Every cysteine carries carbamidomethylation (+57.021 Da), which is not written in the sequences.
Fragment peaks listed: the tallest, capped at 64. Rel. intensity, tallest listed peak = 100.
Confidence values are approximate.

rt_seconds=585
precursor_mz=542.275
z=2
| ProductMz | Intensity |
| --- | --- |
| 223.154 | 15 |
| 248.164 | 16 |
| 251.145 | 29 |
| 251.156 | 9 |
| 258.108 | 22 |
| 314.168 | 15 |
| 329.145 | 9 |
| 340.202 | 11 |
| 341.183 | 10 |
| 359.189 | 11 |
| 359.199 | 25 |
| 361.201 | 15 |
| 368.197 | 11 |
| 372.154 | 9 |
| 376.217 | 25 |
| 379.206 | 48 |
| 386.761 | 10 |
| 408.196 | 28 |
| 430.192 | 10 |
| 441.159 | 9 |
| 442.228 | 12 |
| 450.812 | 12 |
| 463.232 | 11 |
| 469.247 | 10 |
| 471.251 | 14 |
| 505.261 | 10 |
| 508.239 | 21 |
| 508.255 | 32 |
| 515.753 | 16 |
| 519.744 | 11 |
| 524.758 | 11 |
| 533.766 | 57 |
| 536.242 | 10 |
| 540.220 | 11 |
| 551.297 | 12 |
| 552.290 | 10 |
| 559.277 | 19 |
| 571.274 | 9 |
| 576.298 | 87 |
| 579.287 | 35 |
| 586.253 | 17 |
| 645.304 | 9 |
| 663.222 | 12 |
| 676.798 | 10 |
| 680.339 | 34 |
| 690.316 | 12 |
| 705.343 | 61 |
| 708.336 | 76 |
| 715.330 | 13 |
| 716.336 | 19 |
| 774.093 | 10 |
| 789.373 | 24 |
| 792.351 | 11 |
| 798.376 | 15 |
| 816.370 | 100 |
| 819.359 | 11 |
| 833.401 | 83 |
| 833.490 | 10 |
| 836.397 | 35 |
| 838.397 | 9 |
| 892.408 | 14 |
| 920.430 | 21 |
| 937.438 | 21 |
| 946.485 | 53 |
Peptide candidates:
1. HLQEAEQTK (prob. 0.99)
Elemental formula: C45H74N14O17
Calculated mass: 1082.5356 Da
Matched intensity: 68%
Bonds covered: 8 of 8
Source protein: Importin-9 (IPO9, Q96P70)
Position in protein: 428-436
Order taken from the database: none
Peaks accounted for:
- 223.154: a2+
- 248.164: y2+
- 251.145: b2+
- 258.108: int QE
- 329.145: int QEA
- 359.189: y3-NH3+
- 361.201: b3-H2O+
- 376.217: y3+
- 379.206: b3+
- 408.196: y7-H2O++
- 430.192: int AEQT
- 442.228: int LQEA
- 505.261: y4+
- 508.255: b4+
- 533.766: parent-NH3++
- 551.297: a5+
- 559.277: y5-NH3+
- 576.298: y5+
- 579.287: b5+
- 680.339: a6+
- 690.316: b6-H2O+
- 705.343: y6+
- 708.336: b6+
- 816.370: y7-NH3+
- 819.359: b7-NH3+
- 833.401: y7+
- 836.397: b7+
- 937.438: b8+
- 946.485: y8+

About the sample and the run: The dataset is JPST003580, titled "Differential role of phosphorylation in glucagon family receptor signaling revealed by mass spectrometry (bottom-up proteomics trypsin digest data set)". Sample origin: Homo sapiens. Sample details: strain: FreeStyle 293-F; material: cells; treatment: glucagon (1-29); dose: 1 µM; time: 10 min. Cleavage enzyme: trypsin.